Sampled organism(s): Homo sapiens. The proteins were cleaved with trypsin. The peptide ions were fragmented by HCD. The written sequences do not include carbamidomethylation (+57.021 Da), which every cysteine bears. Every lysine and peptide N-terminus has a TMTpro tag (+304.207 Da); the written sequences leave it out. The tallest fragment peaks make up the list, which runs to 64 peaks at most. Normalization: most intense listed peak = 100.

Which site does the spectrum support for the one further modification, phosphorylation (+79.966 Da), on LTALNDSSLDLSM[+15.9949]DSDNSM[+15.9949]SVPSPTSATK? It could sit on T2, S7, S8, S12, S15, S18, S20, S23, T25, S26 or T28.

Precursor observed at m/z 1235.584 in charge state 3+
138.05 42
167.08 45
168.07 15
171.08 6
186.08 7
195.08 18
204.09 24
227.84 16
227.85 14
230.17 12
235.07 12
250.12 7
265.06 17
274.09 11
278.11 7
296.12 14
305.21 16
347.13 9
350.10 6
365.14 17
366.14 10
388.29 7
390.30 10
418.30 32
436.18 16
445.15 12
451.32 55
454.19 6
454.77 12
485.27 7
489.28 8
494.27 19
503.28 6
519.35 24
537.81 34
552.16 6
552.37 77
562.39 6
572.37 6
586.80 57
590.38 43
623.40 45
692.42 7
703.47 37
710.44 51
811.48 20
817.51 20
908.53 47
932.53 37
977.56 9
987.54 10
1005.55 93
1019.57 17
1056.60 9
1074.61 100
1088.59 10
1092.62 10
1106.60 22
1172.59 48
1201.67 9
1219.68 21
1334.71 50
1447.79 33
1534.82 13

A fit to y_6^2 at 454.77, y_5 at 811.48 and y_6 at 908.53 is obtained with S23 and not with T25. What is seen for y_8^2 at 586.80 and y_8 at 1172.59 fits S23 and does not fit S20. Ion(s) y_4 at 710.44, y_5 at 811.48 and y_6 at 908.53: match for S23, no match for S26. Assigned site S23: LTALNDSSLDLSM[+15.9949]DSDNSM[+15.9949]SVPS[+79.9663]PTSATK.

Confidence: 99%
Labelled peaks: 451.32: y_1 | 552.37: y_2 | 623.40: y_3 | 710.44: y_4 | 811.48: y_5 | 908.53: y_6 | 454.77: y_6^2 | 1172.59: y_8 | 586.80: y_8^2 | 418.30: b_1 | 519.35: b_2 | 590.38: b_3 | 703.47: b_4 | 817.51: b_5 | 932.53: b_6 | 1019.57: b_7 | 1106.60: b_8 | 1219.68: b_9 | 1334.71: b_10 | 1447.79: b_11 | 1534.82: b_12 | 692.42: y_4-H2O | 977.56: y_7-H3PO4 | 489.28: y_7-H3PO4^2 | 1074.61: y_8-H3PO4 | 537.81: y_8-H3PO4^2 | 572.37: b_3-H2O | 1088.59: b_8-H2O | 1201.67: b_9-H2O | 390.30: a_1 | 562.39: a_3 | 235.07: internal-SM[+15.9949] | 265.06: internal-PS[+79.9663] | 350.10: internal-SM[+15.9949]D | 305.21: intact tag